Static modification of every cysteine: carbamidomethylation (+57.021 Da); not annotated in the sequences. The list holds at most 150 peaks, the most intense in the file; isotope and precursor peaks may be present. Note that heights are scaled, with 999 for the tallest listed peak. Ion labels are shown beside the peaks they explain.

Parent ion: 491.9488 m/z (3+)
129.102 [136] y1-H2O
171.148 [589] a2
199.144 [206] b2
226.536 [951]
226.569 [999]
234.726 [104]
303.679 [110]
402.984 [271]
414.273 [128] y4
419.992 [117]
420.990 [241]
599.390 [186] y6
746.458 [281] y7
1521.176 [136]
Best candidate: VVLSDDVFGKPAVK (highly likely, 90%)
Mods: none
Formula: C68H112N16O20
Calculated monoisotopic mass: 1472.8239 Da
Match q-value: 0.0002
Protein match: PQQ-like domain-containing protein (SAMN02745226_00629, A0A1M7S847)
Protein positions: 341-354
Species: Fervidobacterium gondwanense
Precursor neutral mass: 1472.825 Da

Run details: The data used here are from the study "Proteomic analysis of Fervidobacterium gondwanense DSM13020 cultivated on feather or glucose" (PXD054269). In terms of species, the sample is from Fervidobacterium gondwanense DSM 13020. The sample: strain: DSM 13020; genome: CP126501. The digesting enzyme was trypsin. Note that the instrument was Orbitrap Exploris 480.